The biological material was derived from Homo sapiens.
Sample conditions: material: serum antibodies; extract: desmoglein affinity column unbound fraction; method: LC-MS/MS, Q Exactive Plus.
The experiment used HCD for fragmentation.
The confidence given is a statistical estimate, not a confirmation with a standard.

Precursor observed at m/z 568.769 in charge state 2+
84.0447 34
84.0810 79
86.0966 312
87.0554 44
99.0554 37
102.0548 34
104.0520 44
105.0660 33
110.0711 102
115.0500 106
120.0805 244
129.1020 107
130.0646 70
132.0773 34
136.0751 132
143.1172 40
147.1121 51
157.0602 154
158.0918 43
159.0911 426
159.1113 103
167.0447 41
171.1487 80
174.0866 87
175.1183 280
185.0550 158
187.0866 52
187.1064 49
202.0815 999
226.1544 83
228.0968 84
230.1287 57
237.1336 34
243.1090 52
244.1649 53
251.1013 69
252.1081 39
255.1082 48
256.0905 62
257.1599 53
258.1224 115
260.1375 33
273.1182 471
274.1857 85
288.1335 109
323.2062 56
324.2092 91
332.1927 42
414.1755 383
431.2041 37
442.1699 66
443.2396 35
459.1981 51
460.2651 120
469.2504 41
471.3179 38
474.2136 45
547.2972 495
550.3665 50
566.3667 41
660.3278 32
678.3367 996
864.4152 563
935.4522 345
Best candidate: SNAWMSWVR [99%]
Elemental formula: C51H73N15O13S | Monoisotopic mass: 1135.5233 Da | Share of listed intensity explained: 64% | Backbone bonds with an ion: 7 of 8 | Protein: Immunoglobulin heavy variable 3-15 (IGHV3-15, A0A0B4J1V0) | Position in protein: 49-57 | Protein's organism: Homo sapiens | Observed mass: 1135.523 Da | Residues whose order the peaks leave open: S1-N2
Peak identities: 87.0554 (Imm-N), 104.0520 (Imm-M), 158.0918 (y1-NH3), 159.0911 (Imm-W), 174.0866 (a2), 175.1183 (y1), 185.0550 (b2-NH3), 202.0815 (b2), 230.1287 (int AW-CO), 255.1082 (b3-H2O), 256.0905 (b3-NH3), 257.1599 (y2-NH3), 258.1224 (int AW), 273.1182 (b3), 274.1857 (y2), 431.2041 (a4), 442.1699 (b4-NH3), 443.2396 (y3-NH3), 459.1981 (b4), 460.2651 (y3), 547.2972 (y4), 660.3278 (y5-H2O), 678.3367 (y5), 864.4152 (y6), 935.4522 (y7)